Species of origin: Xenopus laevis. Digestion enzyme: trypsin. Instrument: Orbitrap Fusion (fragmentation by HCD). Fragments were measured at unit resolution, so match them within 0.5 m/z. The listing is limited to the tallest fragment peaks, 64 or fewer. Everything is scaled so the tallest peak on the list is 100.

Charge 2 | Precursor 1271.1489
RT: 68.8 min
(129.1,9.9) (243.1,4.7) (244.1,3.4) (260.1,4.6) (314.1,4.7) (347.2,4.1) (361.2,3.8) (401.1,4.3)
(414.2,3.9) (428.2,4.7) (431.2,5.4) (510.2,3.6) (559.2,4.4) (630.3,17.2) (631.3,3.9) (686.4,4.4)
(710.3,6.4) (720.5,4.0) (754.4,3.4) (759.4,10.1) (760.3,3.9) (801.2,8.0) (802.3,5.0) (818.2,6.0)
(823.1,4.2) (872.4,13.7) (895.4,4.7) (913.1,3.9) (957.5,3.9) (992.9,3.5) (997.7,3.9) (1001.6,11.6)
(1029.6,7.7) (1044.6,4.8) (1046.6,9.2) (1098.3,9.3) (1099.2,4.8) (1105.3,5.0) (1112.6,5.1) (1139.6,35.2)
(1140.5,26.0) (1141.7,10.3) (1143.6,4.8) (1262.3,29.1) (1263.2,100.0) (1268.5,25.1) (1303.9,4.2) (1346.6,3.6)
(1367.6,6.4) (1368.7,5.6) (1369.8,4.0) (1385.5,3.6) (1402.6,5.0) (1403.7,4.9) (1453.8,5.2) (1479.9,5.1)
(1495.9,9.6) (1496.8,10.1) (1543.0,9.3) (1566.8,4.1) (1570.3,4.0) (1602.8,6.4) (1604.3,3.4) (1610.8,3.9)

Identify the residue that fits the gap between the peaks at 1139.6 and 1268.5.
Measured gap 128.9 versus residue mass 129.0: a match to glutamate (E).

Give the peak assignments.
129.1 = y1-H2O; 243.1 = b2-NH3; 260.1 = b2; 347.2 = b3; 414.2 = y4-NH3; 428.2 = b4-H2O; 431.2 = y4; 559.2 = y5; 630.3 = y6; 631.3 = y6 M+1; 686.4 = b6-NH3; 759.4 = y7; 760.3 = y7 M+1; 801.2 = b7-NH3; 802.3 = b7-NH3 M+1; 818.2 = b7; 872.4 = y8; 1046.6 = b9; 1098.3 = y20 2+; 1139.6 = y11; 1140.5 = y11 M+1; 1262.3 = parent-H2O 2+; 1268.5 = y12; 1367.6 = y13; 1368.7 = y13 M+1; 1385.5 = b12-NH3; 1402.6 = b12; 1403.7 = b12 M+1; 1495.9 = y14; 1496.8 = y14 M+1; 1610.8 = y15

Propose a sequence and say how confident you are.
  QMSVKEDLDQVEPAVIEAQNAVK - 99%

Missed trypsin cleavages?
1, located after K5.

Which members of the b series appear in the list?
b2, b3, b7, b9 and b12.

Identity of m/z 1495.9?
m/z 1495.9 is assigned as y14, that is, the last 14 residues (QVEPAVIEAQNAVK), charge 1+.